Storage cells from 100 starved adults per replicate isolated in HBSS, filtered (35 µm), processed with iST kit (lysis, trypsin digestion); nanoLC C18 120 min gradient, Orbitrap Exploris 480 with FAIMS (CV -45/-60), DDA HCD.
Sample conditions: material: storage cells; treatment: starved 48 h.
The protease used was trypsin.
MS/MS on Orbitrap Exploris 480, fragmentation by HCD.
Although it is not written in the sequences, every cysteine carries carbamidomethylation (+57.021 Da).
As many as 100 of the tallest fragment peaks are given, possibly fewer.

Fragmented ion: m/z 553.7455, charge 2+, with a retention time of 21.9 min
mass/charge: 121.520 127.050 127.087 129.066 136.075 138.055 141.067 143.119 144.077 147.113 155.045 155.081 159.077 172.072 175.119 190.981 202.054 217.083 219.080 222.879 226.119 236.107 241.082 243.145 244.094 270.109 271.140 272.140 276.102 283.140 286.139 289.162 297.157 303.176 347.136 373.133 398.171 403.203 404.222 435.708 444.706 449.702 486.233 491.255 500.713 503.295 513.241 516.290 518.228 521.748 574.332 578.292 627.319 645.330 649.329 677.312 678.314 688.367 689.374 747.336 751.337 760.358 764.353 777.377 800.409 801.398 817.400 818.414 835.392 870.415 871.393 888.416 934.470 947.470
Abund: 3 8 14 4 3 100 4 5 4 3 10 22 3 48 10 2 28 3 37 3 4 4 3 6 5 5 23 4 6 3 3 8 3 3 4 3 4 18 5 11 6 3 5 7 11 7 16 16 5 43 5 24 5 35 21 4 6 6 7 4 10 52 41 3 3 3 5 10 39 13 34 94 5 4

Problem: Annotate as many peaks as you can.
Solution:
m/z 175.119: y1 +R
m/z 289.162: y2 +N
m/z 403.203: y3 +N
m/z 516.290: y4 +L
m/z 645.330: y5 +E
m/z 760.358: y6 +D
m/z 888.416: y7 +Q
m/z 444.706: y7 2+
m/z 518.228: y8 2+ +M[+15.9949]
m/z 219.080: b2 +AM[+15.9949]
m/z 347.136: b3 +Q
m/z 627.319: y5-H2O
m/z 870.415: y7-H2O
m/z 871.393: y7-NH3
m/z 435.708: y7-H2O 2+
m/z 486.233: y8-CH4SO 2+
m/z 155.081: b2-CH4SO
m/z 283.140: b3-CH4SO
m/z 521.748: parent-CH4SO 2+
m/z 373.133: internal-QDE

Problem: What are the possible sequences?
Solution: AM[+15.9949]QDELNNR
Match confidence: very likely, 90%

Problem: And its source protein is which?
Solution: Moesin/ezrin/radixin homolog 1 (RvY_10516-1, A0A1D1VD02, Ramazzottius varieornatus), residues 347 to 355.

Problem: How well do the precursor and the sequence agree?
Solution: From the calculated m/z, 553.7484, an error of -5.2 ppm follows.